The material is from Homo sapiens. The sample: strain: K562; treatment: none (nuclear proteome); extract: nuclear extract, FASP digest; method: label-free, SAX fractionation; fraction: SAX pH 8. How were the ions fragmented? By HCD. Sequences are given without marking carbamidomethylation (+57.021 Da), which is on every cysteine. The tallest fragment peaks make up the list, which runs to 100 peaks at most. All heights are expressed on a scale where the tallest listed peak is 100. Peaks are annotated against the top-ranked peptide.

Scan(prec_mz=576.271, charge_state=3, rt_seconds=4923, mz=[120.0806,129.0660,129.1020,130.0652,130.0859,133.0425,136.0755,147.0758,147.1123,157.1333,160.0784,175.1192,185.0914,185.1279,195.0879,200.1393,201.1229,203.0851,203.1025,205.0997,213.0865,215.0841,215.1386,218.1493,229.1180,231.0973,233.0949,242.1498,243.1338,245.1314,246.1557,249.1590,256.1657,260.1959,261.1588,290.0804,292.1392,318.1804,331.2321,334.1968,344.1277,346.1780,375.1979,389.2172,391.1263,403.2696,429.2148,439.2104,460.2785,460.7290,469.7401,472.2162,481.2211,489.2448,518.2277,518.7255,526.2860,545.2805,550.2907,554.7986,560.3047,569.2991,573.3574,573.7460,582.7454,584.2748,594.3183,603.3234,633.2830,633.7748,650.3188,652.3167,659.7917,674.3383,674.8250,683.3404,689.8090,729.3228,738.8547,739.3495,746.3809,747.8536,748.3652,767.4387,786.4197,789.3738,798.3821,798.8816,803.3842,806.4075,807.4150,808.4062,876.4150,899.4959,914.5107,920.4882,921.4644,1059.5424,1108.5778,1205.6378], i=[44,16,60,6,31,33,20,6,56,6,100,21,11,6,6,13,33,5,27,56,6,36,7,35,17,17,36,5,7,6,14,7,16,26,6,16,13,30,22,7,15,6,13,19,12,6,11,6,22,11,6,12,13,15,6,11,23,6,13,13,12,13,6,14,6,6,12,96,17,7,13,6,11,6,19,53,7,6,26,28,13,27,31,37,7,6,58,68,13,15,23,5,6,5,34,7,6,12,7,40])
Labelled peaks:
603.3234  y11++
798.8816  y14++ isotope
129.1020  y1-H2O
798.3821  y14++
147.1123  y1
205.0997  a2
683.3404  y12++
120.0806  immonium F
1205.6378  y11
767.4387  y7
215.0841  b2-H2O
233.0949  b2
218.1493  y2
914.5107  y8
133.0425  immonium C(cam)
201.1229  y2-NH3
130.0859  y1-NH3
739.3495  y13-NH3++
203.1025  int. TE-CO
747.8536  y13++
738.8547  y13-H2O++
526.2860  y9++
460.2785  y4
331.2321  y3
674.8250  y12-NH3++
231.0973  int. TE
633.2830  int. PGHFGH
290.0804  int. EC
344.1277  b3-H2O
554.7986  y10++
292.1392  int. PGH
200.1393  y2-H2O
391.1263  int. TEC
594.3183  y11-H2O++
215.1386  int. IE-CO
243.1338  int. IE
1108.5778  y10
573.3574  y5
185.1279  int. LA
674.3383  y12-H2O++
439.2104  int. PGHF
195.0879  int. GH
157.1333  int. LA-CO
213.0865  int. TE-H2O
789.3738  y14-H2O++
Candidate peptides:
#1 MTECPGHFGHIELAK (confidence 99%)
Matched intensity: 63% | Protein: DNA-directed RNA polymerase II subunit RPB1 (POLR2A, P24928) | Location: 78-92 | Species: Homo sapiens